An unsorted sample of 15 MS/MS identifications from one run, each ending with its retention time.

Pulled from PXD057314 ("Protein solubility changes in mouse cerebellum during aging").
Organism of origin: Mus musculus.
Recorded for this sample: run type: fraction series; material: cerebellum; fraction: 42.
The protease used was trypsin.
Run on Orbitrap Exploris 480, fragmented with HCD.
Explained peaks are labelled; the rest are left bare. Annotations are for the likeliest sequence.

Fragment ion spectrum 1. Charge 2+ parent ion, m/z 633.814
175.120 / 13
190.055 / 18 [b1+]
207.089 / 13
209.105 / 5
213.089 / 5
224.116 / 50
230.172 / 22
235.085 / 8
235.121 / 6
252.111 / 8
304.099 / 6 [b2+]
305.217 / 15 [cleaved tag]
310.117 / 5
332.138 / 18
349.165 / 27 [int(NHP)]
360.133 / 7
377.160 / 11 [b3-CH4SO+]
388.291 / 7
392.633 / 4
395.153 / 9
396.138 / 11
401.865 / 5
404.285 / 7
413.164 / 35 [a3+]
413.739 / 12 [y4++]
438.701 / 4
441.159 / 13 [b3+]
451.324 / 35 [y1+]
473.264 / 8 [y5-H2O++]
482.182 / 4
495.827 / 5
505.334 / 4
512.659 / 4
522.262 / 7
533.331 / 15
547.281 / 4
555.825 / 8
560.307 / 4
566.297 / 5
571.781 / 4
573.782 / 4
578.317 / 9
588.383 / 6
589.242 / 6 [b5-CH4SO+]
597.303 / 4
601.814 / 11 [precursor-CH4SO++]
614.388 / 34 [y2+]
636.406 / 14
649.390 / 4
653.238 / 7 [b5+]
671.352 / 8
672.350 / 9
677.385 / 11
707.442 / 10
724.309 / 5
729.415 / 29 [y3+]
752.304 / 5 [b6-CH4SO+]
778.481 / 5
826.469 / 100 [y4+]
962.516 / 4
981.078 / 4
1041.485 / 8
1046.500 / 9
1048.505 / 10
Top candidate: (ac)-M(ox)NHPDYK(tmtpro)
Confidence in the match: almost certain
Retention time: 39.8 min

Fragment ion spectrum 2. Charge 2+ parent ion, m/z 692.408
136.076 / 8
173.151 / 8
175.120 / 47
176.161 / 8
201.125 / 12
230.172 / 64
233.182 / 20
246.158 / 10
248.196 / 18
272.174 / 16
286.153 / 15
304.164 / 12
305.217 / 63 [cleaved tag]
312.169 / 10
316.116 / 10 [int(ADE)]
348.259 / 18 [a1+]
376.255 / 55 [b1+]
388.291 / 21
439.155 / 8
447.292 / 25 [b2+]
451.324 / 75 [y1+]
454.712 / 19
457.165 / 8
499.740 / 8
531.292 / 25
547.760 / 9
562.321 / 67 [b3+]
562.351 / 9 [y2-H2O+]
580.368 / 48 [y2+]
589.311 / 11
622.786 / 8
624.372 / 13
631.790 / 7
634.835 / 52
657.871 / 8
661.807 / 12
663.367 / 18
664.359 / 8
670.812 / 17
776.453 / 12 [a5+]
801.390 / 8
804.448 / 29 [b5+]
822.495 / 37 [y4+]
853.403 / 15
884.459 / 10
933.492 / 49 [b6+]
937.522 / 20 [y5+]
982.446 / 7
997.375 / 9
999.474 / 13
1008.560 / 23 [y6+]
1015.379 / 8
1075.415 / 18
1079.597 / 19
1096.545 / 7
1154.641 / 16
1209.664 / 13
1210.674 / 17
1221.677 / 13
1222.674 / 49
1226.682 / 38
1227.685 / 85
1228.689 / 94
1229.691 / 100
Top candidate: (tmtpro)-AADEIEK(tmtpro)
Confidence in the match: almost certain
Retention time: 54.6 min

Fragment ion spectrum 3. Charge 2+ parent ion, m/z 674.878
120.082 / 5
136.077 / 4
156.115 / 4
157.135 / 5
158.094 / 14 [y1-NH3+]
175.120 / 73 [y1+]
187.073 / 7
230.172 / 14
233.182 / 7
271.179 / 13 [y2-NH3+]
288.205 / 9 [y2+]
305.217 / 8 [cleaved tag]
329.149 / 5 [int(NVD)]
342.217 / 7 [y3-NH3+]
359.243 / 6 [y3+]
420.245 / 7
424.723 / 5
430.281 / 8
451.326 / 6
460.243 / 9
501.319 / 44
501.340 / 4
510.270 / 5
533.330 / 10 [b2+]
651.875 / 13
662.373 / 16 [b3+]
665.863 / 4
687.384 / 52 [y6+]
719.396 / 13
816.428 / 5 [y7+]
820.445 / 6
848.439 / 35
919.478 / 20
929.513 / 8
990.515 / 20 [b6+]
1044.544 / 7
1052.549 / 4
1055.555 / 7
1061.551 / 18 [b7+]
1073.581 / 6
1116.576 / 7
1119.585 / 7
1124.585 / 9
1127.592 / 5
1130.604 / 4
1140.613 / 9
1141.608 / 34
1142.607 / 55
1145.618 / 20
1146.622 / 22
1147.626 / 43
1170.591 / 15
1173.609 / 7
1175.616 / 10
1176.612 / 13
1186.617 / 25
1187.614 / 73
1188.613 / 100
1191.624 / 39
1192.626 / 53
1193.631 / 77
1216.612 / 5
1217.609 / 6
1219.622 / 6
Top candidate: (tmtpro)-EVENVDALR
Confidence in the match: almost certain
Retention time: 69.5 min

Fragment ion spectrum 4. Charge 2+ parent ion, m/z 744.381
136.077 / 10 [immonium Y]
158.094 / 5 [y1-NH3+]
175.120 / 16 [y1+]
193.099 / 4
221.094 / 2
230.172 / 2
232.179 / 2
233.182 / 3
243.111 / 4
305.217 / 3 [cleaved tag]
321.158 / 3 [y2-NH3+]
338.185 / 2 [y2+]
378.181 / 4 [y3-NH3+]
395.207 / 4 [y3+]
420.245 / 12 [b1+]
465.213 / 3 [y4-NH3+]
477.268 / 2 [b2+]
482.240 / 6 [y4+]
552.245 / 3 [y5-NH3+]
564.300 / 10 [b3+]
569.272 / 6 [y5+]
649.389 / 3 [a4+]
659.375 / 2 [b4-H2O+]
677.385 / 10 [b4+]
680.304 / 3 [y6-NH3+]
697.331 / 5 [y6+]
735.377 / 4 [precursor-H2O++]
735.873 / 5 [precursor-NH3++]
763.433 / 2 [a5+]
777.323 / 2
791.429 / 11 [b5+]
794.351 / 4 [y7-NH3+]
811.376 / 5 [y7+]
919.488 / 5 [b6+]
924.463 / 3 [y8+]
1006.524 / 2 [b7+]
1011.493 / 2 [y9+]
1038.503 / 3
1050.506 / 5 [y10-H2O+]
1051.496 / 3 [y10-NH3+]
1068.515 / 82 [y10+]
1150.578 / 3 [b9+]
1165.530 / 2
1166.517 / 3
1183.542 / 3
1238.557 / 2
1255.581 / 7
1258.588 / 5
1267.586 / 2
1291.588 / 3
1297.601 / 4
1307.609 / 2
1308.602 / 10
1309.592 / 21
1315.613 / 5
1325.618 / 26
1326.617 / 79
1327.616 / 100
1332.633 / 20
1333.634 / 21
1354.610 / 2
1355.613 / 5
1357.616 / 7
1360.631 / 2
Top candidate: (tmtpro)-DGSLNQSSGYR
Confidence in the match: almost certain
Retention time: 29.5 min

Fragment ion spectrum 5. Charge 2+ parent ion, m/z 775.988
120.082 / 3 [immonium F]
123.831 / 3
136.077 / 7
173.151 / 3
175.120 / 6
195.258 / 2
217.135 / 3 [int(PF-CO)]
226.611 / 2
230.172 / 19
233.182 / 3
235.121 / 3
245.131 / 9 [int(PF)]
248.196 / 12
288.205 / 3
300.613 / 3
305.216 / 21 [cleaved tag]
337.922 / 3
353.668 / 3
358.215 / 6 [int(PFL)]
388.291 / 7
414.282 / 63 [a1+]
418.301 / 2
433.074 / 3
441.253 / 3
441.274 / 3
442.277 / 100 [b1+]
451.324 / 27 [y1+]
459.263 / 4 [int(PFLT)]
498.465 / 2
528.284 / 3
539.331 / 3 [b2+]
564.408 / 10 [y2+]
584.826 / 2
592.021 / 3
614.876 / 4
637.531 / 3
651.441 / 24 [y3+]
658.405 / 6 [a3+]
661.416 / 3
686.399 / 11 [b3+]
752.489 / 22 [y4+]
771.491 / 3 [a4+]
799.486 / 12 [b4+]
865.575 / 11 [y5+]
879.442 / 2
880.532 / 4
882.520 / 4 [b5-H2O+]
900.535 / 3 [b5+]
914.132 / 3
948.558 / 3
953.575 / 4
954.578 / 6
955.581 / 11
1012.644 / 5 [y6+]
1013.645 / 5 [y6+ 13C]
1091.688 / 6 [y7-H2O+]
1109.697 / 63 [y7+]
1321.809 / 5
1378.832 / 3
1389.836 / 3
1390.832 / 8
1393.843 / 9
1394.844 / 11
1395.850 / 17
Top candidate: (tmtpro)-HPFLTSLK(tmtpro)
Confidence in the match: almost certain
Retention time: 86.5 min

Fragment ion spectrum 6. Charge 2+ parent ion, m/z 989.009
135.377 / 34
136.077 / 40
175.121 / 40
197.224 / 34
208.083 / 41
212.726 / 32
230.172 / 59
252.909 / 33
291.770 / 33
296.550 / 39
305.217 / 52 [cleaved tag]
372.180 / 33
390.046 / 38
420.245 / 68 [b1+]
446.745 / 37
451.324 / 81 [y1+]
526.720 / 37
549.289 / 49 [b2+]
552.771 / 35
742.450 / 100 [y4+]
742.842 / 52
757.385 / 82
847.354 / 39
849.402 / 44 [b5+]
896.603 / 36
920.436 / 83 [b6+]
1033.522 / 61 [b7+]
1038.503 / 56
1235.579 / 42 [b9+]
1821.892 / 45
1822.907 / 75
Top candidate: (tmtpro)-DEENGAISDFSGK(tmtpro)
Confidence in the match: highly likely
Retention time: 82.2 min

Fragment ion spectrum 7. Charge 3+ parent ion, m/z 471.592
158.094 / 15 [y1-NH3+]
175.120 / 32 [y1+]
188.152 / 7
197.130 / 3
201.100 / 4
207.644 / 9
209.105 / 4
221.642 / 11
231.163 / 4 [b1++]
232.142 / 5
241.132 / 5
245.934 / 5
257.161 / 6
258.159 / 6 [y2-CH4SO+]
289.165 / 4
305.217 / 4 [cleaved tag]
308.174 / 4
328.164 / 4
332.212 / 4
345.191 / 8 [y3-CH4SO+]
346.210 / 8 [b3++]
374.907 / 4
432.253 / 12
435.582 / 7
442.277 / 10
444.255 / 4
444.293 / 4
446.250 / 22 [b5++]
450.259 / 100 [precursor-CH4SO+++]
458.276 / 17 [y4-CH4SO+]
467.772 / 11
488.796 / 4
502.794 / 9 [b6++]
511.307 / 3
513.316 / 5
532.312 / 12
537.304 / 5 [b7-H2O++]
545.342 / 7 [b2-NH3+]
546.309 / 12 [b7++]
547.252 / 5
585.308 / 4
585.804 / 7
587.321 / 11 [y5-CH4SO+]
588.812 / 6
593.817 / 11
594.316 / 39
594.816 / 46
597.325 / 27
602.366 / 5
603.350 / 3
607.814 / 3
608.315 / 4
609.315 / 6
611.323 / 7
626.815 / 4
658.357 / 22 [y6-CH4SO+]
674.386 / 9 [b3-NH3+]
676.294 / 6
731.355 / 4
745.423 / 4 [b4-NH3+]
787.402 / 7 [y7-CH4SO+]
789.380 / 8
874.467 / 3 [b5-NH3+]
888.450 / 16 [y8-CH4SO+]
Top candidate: (tmtpro)-RTEAELSM(ox)R
Confidence in the match: almost certain
Retention time: 32.3 min

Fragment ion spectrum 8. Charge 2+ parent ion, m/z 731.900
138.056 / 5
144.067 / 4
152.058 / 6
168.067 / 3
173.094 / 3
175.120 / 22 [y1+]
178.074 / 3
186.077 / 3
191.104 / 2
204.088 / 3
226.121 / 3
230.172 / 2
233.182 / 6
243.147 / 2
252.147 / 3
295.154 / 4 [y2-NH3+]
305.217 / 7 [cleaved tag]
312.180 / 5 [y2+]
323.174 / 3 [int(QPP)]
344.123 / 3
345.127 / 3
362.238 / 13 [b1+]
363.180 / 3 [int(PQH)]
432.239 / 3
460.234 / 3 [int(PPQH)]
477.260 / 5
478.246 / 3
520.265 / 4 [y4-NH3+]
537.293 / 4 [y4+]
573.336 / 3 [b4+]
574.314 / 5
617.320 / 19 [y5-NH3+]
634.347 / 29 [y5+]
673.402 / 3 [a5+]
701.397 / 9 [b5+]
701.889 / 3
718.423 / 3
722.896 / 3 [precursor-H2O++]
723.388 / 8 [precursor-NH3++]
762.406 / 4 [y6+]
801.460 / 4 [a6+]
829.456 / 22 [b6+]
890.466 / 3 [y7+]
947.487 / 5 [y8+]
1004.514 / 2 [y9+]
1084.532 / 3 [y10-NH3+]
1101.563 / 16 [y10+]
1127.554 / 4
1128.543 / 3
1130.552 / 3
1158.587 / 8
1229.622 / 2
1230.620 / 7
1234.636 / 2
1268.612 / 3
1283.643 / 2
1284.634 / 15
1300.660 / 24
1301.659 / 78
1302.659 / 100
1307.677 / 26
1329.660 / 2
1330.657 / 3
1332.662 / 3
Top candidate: (tmtpro)-GPGGQQPPQHR
Confidence in the match: almost certain
Retention time: 10.9 min

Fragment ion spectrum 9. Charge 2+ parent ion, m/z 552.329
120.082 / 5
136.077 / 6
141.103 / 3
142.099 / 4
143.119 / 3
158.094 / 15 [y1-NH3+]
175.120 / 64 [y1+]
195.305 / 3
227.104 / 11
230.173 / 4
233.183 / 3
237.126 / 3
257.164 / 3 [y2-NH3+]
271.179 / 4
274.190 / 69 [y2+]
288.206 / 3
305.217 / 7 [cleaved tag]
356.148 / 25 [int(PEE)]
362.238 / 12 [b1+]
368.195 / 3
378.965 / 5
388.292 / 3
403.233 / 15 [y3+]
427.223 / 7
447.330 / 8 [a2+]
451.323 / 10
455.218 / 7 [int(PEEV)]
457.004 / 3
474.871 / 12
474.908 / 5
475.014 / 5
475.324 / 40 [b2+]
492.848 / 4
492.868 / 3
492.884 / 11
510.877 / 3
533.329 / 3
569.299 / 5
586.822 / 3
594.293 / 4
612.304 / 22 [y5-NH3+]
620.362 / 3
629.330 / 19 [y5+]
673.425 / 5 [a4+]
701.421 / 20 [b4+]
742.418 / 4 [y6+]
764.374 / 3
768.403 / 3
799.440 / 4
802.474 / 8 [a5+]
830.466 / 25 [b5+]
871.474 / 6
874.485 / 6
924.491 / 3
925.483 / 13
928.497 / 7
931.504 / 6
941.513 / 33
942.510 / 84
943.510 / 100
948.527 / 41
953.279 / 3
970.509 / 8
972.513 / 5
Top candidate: (tmtpro)-GLPEEVR
Confidence in the match: almost certain
Retention time: 49.5 min

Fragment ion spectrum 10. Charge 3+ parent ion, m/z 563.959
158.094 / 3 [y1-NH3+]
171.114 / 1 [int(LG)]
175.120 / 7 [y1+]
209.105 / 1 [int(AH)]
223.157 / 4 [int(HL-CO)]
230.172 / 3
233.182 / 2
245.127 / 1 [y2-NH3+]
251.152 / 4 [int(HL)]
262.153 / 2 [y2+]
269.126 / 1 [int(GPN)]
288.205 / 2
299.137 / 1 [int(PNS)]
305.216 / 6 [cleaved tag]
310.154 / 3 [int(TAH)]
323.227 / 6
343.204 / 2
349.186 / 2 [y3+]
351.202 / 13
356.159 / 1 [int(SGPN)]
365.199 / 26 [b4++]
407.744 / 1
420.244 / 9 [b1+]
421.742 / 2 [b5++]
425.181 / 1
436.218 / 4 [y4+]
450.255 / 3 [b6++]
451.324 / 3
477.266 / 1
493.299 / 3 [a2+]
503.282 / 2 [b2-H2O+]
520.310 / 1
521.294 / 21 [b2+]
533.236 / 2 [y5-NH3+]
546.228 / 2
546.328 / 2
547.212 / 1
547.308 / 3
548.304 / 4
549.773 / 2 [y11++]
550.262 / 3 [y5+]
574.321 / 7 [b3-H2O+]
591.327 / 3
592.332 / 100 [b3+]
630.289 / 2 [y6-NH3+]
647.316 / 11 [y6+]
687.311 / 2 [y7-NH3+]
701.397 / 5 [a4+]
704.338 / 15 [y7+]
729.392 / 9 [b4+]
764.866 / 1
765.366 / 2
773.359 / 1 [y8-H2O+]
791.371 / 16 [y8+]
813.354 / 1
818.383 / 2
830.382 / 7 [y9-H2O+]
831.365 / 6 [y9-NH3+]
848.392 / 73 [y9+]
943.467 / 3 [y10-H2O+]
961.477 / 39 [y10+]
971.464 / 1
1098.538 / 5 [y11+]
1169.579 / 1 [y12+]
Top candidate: (tmtpro)-DTAHLGSGPNSSSR
Confidence in the match: almost certain
Retention time: 15.8 min

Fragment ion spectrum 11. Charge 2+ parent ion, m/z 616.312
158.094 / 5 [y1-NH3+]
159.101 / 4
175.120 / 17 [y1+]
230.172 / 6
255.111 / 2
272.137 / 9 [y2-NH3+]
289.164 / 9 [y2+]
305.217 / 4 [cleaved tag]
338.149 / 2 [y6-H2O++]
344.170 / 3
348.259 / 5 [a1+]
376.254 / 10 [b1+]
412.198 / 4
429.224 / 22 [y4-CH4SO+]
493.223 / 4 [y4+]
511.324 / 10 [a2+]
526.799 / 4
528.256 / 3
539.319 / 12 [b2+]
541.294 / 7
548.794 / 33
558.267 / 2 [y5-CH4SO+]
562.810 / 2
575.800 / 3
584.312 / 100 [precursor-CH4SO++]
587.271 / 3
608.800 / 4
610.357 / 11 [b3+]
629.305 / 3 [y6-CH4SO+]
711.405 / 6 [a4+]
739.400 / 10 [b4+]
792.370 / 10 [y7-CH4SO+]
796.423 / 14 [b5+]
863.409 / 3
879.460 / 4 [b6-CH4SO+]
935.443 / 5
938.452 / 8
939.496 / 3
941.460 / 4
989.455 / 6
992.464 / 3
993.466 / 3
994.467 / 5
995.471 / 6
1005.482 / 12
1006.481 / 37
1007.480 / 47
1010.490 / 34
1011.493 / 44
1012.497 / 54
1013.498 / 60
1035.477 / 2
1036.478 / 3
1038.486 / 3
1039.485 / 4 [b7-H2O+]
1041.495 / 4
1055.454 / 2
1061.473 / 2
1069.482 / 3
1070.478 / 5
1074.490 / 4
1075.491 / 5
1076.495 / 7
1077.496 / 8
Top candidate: (tmtpro)-AYAEGM(ox)NR
Confidence in the match: almost certain
Retention time: 15.6 min

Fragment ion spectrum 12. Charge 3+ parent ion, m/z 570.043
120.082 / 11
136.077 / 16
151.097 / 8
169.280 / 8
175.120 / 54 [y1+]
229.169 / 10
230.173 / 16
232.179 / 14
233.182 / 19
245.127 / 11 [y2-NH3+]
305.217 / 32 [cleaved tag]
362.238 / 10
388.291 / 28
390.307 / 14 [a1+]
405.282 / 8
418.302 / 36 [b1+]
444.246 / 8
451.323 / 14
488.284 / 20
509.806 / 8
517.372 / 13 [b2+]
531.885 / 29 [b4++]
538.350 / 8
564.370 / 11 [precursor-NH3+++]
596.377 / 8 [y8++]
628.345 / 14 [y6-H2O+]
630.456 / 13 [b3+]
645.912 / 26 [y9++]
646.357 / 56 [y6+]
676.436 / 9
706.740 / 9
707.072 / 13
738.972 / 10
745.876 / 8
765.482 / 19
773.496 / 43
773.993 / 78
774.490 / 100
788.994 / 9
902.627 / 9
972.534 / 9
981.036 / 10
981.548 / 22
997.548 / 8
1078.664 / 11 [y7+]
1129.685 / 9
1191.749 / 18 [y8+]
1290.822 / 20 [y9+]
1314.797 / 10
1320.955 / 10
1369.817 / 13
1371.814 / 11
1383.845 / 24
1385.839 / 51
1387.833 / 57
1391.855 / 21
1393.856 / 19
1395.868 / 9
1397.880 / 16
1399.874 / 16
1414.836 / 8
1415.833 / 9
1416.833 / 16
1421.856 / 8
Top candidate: (tmtpro)-IVIK(tmtpro)PSSLSR
Confidence in the match: almost certain
Retention time: 84.0 min

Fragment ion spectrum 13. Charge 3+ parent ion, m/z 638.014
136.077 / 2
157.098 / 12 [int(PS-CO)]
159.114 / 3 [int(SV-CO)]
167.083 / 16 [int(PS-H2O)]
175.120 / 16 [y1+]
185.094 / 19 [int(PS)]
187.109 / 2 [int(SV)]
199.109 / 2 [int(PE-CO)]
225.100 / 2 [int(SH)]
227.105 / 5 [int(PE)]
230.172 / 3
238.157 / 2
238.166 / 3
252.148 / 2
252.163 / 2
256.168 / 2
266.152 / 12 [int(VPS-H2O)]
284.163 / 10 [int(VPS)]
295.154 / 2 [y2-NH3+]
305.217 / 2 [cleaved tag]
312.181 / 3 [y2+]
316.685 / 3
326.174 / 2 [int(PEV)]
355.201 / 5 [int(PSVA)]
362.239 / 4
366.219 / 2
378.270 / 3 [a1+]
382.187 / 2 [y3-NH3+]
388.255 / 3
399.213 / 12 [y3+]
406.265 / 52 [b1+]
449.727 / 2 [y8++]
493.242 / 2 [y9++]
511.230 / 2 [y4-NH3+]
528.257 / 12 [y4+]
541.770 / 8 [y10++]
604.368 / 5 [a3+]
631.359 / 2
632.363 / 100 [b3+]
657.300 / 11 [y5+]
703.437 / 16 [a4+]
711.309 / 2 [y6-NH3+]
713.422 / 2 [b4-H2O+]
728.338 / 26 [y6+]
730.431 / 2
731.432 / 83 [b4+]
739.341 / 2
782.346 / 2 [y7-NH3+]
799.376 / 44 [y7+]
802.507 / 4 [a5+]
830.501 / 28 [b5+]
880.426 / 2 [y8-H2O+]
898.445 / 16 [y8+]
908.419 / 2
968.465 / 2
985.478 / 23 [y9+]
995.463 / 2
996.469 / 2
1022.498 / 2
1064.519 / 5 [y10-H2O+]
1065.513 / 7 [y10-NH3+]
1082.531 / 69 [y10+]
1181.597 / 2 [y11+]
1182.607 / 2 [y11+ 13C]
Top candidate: (tmtpro)-TPEVVPSVAAEESHR
Confidence in the match: almost certain
Retention time: 63.3 min

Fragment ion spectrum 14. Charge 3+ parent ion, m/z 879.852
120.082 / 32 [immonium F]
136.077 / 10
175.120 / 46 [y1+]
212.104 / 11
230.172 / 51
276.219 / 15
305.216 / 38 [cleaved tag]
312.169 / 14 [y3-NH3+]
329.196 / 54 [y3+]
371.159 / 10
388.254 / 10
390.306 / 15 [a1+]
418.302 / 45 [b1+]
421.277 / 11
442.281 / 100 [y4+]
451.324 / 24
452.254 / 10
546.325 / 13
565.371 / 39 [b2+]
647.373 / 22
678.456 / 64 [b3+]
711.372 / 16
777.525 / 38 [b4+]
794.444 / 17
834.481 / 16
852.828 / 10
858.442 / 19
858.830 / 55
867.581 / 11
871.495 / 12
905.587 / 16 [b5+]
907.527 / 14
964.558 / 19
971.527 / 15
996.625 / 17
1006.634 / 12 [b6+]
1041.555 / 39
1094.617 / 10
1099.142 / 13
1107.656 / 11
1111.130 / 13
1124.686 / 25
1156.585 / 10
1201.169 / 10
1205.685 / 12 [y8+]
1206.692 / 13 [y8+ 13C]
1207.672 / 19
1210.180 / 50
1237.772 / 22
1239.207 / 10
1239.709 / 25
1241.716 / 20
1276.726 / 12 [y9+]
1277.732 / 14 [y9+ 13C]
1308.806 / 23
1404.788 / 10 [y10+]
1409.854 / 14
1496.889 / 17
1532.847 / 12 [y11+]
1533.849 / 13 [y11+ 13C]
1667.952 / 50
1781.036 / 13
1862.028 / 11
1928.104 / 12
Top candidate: (tmtpro)-LFLVQTVQQASK(tmtpro)EDIPGR
Confidence in the match: almost certain
Retention time: 91.4 min

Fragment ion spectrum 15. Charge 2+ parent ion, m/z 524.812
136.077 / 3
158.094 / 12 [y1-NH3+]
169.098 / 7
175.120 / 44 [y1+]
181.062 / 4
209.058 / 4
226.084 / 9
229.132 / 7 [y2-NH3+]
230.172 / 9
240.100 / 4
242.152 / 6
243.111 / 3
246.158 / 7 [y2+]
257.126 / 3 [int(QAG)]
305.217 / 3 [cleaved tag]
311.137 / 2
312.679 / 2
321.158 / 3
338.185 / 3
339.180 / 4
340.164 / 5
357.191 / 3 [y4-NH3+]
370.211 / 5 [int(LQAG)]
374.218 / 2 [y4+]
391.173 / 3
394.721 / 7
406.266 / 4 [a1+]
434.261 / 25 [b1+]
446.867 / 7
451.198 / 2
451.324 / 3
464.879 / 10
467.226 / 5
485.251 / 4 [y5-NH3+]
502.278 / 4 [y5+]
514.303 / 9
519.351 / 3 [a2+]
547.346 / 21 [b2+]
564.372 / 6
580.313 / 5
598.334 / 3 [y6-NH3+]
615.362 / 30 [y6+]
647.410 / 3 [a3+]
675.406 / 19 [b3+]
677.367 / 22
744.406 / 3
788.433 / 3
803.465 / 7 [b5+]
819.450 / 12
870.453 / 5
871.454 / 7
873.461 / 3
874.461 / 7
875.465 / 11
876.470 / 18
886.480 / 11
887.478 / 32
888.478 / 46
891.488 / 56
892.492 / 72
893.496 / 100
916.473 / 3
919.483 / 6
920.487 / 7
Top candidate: (tmtpro)-ELQAGAR
Confidence in the match: highly likely
Retention time: 17.6 min